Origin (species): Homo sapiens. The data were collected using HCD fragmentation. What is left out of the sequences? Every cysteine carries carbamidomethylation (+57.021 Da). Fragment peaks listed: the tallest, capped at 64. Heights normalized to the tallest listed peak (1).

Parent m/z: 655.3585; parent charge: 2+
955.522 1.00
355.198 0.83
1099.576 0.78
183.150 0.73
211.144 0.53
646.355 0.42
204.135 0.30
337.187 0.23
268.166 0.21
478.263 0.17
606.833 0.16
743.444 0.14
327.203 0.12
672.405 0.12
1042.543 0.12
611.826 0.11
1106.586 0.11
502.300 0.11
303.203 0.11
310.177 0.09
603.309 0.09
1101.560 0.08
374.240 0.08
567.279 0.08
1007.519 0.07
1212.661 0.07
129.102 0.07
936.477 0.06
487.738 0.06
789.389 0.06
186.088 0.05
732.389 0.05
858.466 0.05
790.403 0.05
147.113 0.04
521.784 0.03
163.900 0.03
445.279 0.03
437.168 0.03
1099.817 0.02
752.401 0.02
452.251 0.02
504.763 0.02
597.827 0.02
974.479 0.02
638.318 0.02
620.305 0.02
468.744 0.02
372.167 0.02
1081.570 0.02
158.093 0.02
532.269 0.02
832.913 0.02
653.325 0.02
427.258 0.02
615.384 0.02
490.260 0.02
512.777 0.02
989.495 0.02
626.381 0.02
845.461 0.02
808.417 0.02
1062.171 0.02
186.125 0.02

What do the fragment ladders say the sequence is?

Converting the precursor at m/z 655.3585 (2+) to neutral mass gives 1308.702 Da.

The y series is read from the C-terminus and starts from water plus a proton (19.018):
y1 147.113: +128.095 = K
y2 204.135: +57.022 = G
y3 303.203: +99.068 = V
y4 374.240: +71.037 = A
y5 445.279: +71.039 = A
y6 502.300: +57.021 = G
y7 615.384: +113.084 = L/I
y8 672.405: +57.021 = G
y9 743.444: +71.039 = A
y10 858.466: +115.022 = D
y11 955.522: +97.056 = P
y13 1099.576: +144.054 = tentatively G + S, order unknown
y14 1212.661: +113.085 = L/I
From the last y ion to the intact peptide (MH+): 97.05 = P

Take a proton (1.007) as the start and read the b series from the N-terminus:
b2 211.144: +210.137 = tentatively L/I + P, order unknown
b3 268.166: +57.022 = G
b4 355.198: +87.032 = S
b5 452.251: +97.053 = P
b6 567.279: +115.028 = D
b7 638.318: +71.039 = A
b9 808.417: +170.099 = tentatively A + V, or G + L/I, order unknown
b ion 936.477: +128.060 = tentatively Q, or A + G, order unknown
b ion 1007.519: +71.042 = A
b ion 1106.586: +99.067 = V
Step from the last b ion to MH+ less water: 185.11 = tentatively G + K, order unknown

The assignment is PLGSPDAGLGAAVGK, and calculation gives its mass as 1308.704 Da. The steps do not tell L from I, so the letters chosen there are not shown by the ladders.

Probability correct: 0.99
Interpreted peaks: 147.113 -> y1, 204.135 -> y2, 303.203 -> y3, 374.240 -> y4, 445.279 -> y5, 502.300 -> y6, 615.384 -> y7, 672.405 -> y8, 743.444 -> y9, 858.466 -> y10, 955.522 -> y11, 478.263 -> y11^2+, 521.784 -> y12^2+, 1099.576 -> y13, 1212.661 -> y14, 606.833 -> y14^2+, 211.144 -> b2, 268.166 -> b3, 355.198 -> b4, 452.251 -> b5, 567.279 -> b6, 638.318 -> b7, 808.417 -> b9, 936.477 -> b11, 1007.519 -> b12, 1106.586 -> b13, 129.102 -> y1-H2O, 186.125 -> y2-H2O, 512.777 -> y12-H2O^2+, 1081.570 -> y13-H2O, 597.827 -> y14-H2O^2+, 337.187 -> b4-H2O, 620.305 -> b7-H2O, 790.403 -> b9-H2O, 183.150 -> a2, 327.203 -> a4, 646.355 -> precursor-H2O^2+